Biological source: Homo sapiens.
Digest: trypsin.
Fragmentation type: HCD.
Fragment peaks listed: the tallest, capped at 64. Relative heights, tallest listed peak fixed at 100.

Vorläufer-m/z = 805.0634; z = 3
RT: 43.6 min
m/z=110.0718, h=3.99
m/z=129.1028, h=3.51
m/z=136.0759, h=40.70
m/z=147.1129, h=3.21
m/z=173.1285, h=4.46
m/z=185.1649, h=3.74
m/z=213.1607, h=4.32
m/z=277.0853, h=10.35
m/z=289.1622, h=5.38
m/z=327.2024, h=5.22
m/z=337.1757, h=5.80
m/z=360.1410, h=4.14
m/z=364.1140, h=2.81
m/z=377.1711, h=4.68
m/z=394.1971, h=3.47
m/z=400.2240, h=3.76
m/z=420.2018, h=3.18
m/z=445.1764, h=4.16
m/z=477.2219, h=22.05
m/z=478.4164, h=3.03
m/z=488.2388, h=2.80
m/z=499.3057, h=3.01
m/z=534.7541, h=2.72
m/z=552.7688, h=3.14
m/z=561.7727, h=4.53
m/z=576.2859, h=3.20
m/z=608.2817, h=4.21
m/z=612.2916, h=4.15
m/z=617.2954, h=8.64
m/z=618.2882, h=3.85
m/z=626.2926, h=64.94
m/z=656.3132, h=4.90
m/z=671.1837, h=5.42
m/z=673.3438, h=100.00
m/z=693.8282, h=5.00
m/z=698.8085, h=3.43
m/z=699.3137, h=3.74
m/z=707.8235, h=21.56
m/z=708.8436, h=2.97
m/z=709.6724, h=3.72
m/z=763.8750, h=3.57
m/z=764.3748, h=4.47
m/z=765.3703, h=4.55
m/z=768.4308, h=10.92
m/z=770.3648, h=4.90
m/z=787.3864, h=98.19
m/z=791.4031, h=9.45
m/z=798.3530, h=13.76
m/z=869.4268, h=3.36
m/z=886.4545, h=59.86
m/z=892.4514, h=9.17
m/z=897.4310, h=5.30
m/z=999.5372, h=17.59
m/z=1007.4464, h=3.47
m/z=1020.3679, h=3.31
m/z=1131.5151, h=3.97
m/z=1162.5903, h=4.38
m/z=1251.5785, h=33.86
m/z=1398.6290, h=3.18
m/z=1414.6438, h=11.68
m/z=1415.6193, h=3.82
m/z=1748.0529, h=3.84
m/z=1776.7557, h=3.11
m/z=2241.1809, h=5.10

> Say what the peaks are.
136.0759 = imm Y | 185.1649 = int LV-CO | 213.1607 = int LV | 277.0853 = b2 | 289.1622 = y2 | 327.2024 = int LVN | 337.1757 = y6^2+ | 360.1410 = int TEE | 364.1140 = b3 | 394.1971 = y7^2+ | 420.2018 = y3 | 445.1764 = b4-H2O | 477.2219 = y4 | 488.2388 = b9-H2O^2+ | 552.7688 = b10-H2O^2+ | 561.7727 = b10^2+ | 576.2859 = y5 | 617.2954 = b11-H2O^2+ | 626.2926 = b11^2+ | 656.3132 = y6-NH3 | 673.3438 = y6 | 698.8085 = b12-H2O^2+ | 699.3137 = b12-NH3^2+ | 707.8235 = b12^2+ | 764.3748 = b13^2+ | 770.3648 = y7-NH3 | 787.3864 = y7 | 791.4031 = b7 | 869.4268 = y8-NH3 | 886.4545 = y8 | 892.4514 = b8 | 999.5372 = y9 | 1162.5903 = y10 | 1251.5785 = b11 | 1414.6438 = b12

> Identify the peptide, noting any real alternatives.
M[+15.9949]ESVKTVTTEEYLVNPVGMNR (prob. 0.99)

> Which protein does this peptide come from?
Sex comb on midleg-like protein 4 (SCML4, Q8N228), residues 225 to 245.

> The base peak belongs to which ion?
m/z: 673.3438 | Ion: y6 | Description: the last 6 residues (PVGMNR), charge 1+